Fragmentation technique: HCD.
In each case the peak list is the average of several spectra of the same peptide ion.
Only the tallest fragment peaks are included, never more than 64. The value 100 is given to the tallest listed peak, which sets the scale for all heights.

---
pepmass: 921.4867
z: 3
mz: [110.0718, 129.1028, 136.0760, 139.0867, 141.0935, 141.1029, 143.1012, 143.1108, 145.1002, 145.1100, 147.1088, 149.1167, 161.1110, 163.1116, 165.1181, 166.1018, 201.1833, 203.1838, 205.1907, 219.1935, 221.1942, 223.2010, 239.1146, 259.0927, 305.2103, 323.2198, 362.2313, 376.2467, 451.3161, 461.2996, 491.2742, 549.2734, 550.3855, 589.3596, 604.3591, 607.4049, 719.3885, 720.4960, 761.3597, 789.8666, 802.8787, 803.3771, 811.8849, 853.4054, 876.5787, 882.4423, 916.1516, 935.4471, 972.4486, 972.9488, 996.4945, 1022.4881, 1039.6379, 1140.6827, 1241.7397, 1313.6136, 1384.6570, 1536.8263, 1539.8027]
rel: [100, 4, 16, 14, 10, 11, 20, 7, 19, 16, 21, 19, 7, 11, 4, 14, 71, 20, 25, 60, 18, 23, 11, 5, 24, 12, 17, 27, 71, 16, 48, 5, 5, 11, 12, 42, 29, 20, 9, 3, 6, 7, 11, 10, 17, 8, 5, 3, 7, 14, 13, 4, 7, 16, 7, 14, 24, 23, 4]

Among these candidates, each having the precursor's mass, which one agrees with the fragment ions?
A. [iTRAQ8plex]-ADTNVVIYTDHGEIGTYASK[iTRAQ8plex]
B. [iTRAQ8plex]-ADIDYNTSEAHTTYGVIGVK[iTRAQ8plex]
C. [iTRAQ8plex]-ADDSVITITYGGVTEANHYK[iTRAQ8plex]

Selected: B, [iTRAQ8plex]-ADIDYNTSEAHTTYGVIGVK[iTRAQ8plex]. Matching b and y ions: 3 for A, 19 for B and 3 for C.

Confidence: confident
Ion assignments: {"110.0718": "imm(H)", "136.0760": "imm(Y)", "239.1146": "internal HT", "305.2103": "whole tag", "376.2467": "b1", "451.3161": "y1", "491.2742": "b2", "550.3855": "y2", "604.3591": "b3", "607.4049": "y3", "719.3885": "b4", "720.4960": "y4", "761.3597": "b11 2+", "802.8787": "b12-H2O 2+", "803.3771": "b12-NH3 2+", "811.8849": "b12 2+", "853.4054": "b13-H2O 2+", "876.5787": "y6", "882.4423": "b5", "972.4486": "b15 2+", "972.9488": "b15 2+ isotope", "996.4945": "b6", "1039.6379": "y7", "1140.6827": "y8", "1241.7397": "y9", "1313.6136": "b9", "1384.6570": "b10"}